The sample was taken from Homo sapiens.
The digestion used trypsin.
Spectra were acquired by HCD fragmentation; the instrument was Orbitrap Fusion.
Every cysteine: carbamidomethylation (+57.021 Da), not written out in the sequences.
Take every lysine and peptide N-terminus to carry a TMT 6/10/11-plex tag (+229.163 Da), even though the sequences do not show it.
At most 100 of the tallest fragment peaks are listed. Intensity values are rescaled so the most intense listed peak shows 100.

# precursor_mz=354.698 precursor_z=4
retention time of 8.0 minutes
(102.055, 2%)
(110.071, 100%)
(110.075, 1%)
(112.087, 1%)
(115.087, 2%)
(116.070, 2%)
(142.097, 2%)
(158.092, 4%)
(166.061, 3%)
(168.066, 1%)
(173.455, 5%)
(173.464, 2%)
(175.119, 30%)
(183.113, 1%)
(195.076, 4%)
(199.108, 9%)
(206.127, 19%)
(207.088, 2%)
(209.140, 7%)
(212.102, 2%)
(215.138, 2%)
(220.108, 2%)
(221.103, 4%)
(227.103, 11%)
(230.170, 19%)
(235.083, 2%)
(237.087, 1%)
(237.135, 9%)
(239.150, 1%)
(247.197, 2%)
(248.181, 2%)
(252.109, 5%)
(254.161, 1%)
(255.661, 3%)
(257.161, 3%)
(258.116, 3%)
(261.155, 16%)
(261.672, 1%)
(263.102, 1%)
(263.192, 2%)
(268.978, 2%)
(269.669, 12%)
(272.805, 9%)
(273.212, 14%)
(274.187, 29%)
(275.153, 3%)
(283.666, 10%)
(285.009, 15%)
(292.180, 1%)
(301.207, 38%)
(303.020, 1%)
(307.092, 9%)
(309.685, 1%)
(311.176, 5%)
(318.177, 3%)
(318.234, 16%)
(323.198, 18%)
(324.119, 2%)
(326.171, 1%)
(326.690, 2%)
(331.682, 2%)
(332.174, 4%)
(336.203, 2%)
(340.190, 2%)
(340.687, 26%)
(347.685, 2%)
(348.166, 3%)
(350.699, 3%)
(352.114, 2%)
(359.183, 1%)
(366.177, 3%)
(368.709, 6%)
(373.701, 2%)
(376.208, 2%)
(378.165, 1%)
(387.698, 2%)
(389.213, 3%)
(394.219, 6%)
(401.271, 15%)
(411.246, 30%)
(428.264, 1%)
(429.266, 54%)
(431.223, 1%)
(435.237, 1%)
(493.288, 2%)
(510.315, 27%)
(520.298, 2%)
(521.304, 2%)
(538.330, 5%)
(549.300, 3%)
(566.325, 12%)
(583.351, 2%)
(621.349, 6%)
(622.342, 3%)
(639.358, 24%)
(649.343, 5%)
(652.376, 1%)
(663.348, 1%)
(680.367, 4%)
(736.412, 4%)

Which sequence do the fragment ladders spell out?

The precursor has m/z 354.698 and charge 4+, which gives a neutral mass of 1414.763 Da.

y series, C-terminal residue first, counted from water plus a proton (19.018):
y1 175.119: +156.101 = R
y2 274.187: +99.068 = V
y3 411.246: +137.059 = H
y4 510.315: +99.069 = V
y5 639.358: +129.043 = E
y6 736.412: +97.054 = P
Delta mass, final y ion to intact peptide (MH+): 679.36 = a gap, not read here

The b series goes from the N-terminus, and its starting value is a proton (1.007):
b1 301.207: +300.200 = A with the terminal +229.16
b2 429.266: +128.059 = Q
b3 566.325: +137.059 = H
b4 680.367: +114.042 = N

The match is the peptide AQHNPEVHVR. Its calculated mass is 1414.763 Da.

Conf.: near certain
Identified fragments: 175.119 y1, 274.187 y2, 411.246 y3, 206.127 y3^2+, 510.315 y4, 255.661 y4^2+, 639.358 y5, 736.412 y6, 368.709 y6^2+, 301.207 b1, 429.266 b2, 566.325 b3, 283.666 b3^2+, 680.367 b4, 340.687 b4^2+, 389.213 b5^2+, 158.092 y1-17, 257.161 y2-17, 394.219 y3-17, 493.288 y4-17, 621.349 y5-18, 311.176 y5-18^2+, 549.300 b3-17, 275.153 b3-17^2+, 663.348 b4-17, 331.682 b4-18^2+, 332.174 b4-17^2+, 273.212 a1, 401.271 a2, 538.330 a3, 652.376 a4, 199.108 int. PE-28, 209.140 int. VH-28, 212.102 int. NP, 227.103 int. PE, 237.135 int. VH, 252.109 int. HN, 326.171 int. PEV, 336.203 int. VHV, 348.166 int. EVH-18, 366.177 int. EVH, 102.055 immonium E, 110.071 immonium H, 112.087 immonium R-17, 230.170 cleaved tag